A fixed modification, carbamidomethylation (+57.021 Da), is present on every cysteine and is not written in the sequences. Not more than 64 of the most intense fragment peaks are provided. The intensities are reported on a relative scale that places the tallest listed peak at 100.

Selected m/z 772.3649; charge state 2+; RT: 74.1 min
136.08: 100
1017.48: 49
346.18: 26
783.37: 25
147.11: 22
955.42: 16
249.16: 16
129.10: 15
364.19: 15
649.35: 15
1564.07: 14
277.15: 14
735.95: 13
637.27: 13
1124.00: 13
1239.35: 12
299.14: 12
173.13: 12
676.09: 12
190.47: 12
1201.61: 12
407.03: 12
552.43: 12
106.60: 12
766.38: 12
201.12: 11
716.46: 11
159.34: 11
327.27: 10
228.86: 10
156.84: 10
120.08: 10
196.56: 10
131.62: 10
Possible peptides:
1. LSYYPHCLESFK (prob. 0.90)
Modifications: only the fixed ones | Elemental formula: C72H102N16O20S | Calculated monoisotopic mass: 1542.7177 Da | Backbone bonds with an ion: 5 of 11 | Protein: Glycine N-methyltransferase (GNMT, A0A671WPK4) | Organism: Sparus aurata
Fragment assignments:
147.11 y1 +K
783.37 y6
1017.48 y8 +PH
201.12 b2 +LS
364.19 b3 +Y
129.10 y1-H2O
277.15 y2-NH3
346.18 b3-H2O
173.13 a2
637.27 internal PHCLE
120.08 imm(F)
136.08 imm(Y)

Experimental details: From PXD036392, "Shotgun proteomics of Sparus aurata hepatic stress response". Source species: Sparus aurata. Recorded for this sample: material: liver; trial: overcrowding; time: 54 days. Cleavage enzyme: trypsin. The peptides were measured on Q Exactive.